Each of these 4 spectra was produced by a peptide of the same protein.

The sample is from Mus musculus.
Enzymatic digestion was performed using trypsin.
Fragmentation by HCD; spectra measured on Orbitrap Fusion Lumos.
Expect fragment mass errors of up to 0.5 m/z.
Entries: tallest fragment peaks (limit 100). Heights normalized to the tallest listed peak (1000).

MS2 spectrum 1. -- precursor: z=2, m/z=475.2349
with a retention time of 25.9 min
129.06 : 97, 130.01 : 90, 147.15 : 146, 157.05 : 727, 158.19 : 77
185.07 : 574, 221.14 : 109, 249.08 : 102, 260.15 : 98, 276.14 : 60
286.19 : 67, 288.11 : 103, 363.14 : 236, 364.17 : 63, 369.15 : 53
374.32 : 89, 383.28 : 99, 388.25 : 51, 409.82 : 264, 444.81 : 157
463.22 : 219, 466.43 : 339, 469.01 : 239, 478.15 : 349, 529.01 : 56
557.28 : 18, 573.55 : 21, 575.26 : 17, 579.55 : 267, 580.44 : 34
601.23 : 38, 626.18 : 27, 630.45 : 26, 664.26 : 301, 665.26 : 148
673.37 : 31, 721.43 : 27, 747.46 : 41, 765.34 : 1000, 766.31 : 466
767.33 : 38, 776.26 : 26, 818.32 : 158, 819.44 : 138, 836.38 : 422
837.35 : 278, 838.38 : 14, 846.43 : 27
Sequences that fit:
#1 LATWDSEK [99%]
Fragment matches: 129.06 is y1-H2O | 147.15 is y1 | 157.05 is a2 | 185.07 is b2 | 276.14 is y2 | 286.19 is b3 | 363.14 is y3 | 364.17 is y3 isotope | 374.32 is y6-H2O++ | 383.28 is y6++ | 409.82 is y7-H2O++ | 466.43 is parent-H2O++ | 478.15 is y4 | 664.26 is y5 | 665.26 is y5 isotope | 765.34 is y6 | 766.31 is y6 isotope | 818.32 is y7-H2O | 836.38 is y7 | 837.35 is y7 isotope

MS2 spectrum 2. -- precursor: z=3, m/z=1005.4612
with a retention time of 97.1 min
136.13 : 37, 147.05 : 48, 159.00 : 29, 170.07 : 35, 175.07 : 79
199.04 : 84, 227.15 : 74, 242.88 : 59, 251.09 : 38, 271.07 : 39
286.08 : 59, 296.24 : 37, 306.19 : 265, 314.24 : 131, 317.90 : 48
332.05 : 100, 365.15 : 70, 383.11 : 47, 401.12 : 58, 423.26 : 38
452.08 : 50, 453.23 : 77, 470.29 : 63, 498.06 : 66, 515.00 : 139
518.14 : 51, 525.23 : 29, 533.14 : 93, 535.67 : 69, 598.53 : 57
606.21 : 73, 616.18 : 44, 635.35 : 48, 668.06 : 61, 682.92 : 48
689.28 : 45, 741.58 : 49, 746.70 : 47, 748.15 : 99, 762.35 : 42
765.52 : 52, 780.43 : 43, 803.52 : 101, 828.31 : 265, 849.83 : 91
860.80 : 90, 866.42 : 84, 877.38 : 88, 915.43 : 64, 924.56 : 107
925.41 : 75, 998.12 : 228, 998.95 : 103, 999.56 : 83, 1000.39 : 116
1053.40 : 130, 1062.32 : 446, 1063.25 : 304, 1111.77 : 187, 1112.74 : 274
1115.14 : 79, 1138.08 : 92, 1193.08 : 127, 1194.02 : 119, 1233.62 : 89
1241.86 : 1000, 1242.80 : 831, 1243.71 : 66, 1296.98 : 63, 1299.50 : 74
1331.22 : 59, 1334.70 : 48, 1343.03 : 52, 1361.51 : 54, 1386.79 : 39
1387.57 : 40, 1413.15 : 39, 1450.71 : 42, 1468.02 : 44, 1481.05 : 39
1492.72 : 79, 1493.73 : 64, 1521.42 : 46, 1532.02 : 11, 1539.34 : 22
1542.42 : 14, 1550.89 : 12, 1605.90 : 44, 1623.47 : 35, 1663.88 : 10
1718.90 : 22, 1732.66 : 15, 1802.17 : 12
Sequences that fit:
#1 EDSSNPYVQFEILGTTYSETFGKDMR [99%]
Fragment matches: 136.13 is immonium Y | 175.07 is y1 | 227.15 is b2-H2O | 306.19 is y2 | 314.24 is b3-H2O | 332.05 is b3 | 401.12 is b4-H2O | 515.00 is b5-H2O | 533.14 is b5 | 606.21 is y5 | 803.52 is y14++ | 828.31 is y21+++ | 866.42 is y22+++ | 924.56 is y16++ | 998.12 is y17++ | 999.56 is parent-H2O+++ | 1062.32 is y18++ | 1111.77 is y19++ | 1193.08 is y20++ | 1233.62 is y10 or b22++ | 1241.86 is y21++ | 1334.70 is y11 | 1492.72 is y13 | 1493.73 is y13 isotope | 1605.90 is y14 | 1718.90 is y15

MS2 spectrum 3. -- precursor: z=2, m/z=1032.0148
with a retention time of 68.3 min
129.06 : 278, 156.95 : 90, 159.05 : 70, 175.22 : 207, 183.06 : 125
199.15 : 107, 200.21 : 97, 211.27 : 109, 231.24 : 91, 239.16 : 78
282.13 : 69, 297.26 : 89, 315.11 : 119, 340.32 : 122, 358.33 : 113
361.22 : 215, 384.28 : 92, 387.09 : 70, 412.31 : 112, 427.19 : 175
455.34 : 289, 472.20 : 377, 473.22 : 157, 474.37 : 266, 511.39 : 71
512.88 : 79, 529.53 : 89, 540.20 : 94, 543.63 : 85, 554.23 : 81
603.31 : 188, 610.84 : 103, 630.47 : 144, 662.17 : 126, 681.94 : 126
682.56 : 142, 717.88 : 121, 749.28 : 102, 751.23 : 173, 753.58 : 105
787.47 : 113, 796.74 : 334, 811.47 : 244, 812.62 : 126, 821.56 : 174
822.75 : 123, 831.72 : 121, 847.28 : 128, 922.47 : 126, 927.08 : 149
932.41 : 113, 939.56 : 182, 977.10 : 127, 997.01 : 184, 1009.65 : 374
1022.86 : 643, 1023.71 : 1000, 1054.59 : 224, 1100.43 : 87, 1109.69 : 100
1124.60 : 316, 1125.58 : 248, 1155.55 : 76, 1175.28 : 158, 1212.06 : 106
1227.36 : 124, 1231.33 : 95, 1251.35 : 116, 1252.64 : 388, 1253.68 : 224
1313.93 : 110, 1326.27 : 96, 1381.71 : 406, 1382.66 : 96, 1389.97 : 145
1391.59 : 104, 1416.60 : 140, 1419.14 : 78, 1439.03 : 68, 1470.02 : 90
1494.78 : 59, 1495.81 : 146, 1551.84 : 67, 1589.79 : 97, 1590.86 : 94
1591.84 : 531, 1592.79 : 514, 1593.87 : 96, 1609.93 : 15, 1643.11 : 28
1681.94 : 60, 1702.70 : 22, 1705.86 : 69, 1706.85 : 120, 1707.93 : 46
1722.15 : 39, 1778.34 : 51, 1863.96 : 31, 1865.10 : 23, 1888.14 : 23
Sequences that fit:
#1 AKGTNPLEQDSTFAELWR [99%]
Fragment matches: 159.05 is immonium W | 175.22 is y1 | 200.21 is b2 | 239.16 is b3-H2O | 340.32 is b4-H2O | 358.33 is b4 | 361.22 is y2 | 455.34 is b5-NH3 | 472.20 is b5 | 473.22 is b5 isotope | 474.37 is y3 | 603.31 is y4 | 682.56 is b7 or y11-H2O++ | 796.74 is y13++ | 811.47 is b8 | 812.62 is b8 isotope | 821.56 is y6 | 922.47 is y7 | 932.41 is y16++ | 939.56 is b9 | 1009.65 is y8 | 1022.86 is parent-H2O++ | 1054.59 is b10 | 1124.60 is y9 | 1125.58 is y9 isotope | 1252.64 is y10 | 1253.68 is y10 isotope | 1381.71 is y11 | 1382.66 is y11 isotope | 1494.78 is y12 | 1589.79 is b15 | 1590.86 is b15 isotope | 1591.84 is y13 | 1592.79 is y13 isotope | 1705.86 is y14 | 1863.96 is y16 | 1865.10 is y16 isotope

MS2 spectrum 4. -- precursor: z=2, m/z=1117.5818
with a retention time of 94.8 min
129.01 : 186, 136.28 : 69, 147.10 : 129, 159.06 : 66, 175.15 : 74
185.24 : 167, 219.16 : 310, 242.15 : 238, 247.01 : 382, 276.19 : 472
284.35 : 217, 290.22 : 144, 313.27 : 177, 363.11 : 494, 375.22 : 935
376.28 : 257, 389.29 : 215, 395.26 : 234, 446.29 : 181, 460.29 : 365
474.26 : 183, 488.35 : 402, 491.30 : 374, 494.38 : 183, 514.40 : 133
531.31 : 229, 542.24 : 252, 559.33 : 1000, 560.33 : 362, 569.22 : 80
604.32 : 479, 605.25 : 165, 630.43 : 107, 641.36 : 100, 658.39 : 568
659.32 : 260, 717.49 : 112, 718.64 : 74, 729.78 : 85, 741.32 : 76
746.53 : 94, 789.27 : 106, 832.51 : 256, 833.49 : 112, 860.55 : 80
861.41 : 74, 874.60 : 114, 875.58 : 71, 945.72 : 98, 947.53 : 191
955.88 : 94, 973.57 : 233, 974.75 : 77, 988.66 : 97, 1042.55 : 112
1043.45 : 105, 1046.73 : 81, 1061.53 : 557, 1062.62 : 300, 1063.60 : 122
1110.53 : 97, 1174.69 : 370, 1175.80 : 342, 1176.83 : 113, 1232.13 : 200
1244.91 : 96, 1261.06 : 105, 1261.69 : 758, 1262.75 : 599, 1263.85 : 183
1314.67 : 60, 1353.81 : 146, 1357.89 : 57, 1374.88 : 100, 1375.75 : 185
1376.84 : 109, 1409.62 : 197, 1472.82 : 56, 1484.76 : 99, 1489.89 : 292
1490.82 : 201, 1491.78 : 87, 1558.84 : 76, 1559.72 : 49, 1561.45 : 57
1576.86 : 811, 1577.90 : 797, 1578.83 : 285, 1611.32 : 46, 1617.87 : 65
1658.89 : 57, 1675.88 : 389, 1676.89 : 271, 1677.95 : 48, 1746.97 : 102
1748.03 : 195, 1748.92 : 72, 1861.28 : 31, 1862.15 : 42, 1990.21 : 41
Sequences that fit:
#1 VFQLAVSDLSLNDDILQSEK [99%]
Fragment matches: 147.10 is y1 | 219.16 is a2 | 247.01 is b2 | 276.19 is y2 | 363.11 is y3 | 375.22 is b3 | 376.28 is b3 isotope | 460.29 is a4 | 474.26 is y4-NH3 | 488.35 is b4 | 491.30 is y4 | 531.31 is a5 | 542.24 is b5-NH3 | 559.33 is b5 | 560.33 is b5 isotope | 604.32 is y5 | 605.25 is y5 isotope | 630.43 is a6 | 641.36 is b6-NH3 | 658.39 is b6 | 659.32 is b6 isotope | 717.49 is y6 | 789.27 is y14++ | 832.51 is y7 | 833.49 is y7 isotope | 860.55 is b8 | 947.53 is y8 | 973.57 is b9 | 974.75 is b9 isotope | 1042.55 is b10-H2O | 1061.53 is y9 | 1062.62 is y9 isotope | 1174.69 is y10 | 1175.80 is y10 isotope | 1261.69 is y11 | 1262.75 is y11 isotope | 1374.88 is y12 | 1472.82 is y13-NH3 | 1489.89 is y13 | 1490.82 is y13 isotope | 1558.84 is y14-H2O | 1576.86 is y14 | 1577.90 is y14 isotope | 1658.89 is y15-NH3 | 1675.88 is y15 | 1676.89 is y15 isotope | 1746.97 is y16

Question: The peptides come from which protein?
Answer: Glutamate receptor ionotropic, delta-1 (Grid1, Q61627).

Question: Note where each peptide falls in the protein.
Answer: VFQLAVSDLSLNDDILQSEK (40-59), EDSSNPYVQFEILGTTYSETFGKDMR (385-410), LATWDSEK (412-419), AKGTNPLEQDSTFAELWR (693-710).

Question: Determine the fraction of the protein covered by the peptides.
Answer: 72 of 1009 amino acid residues (7%).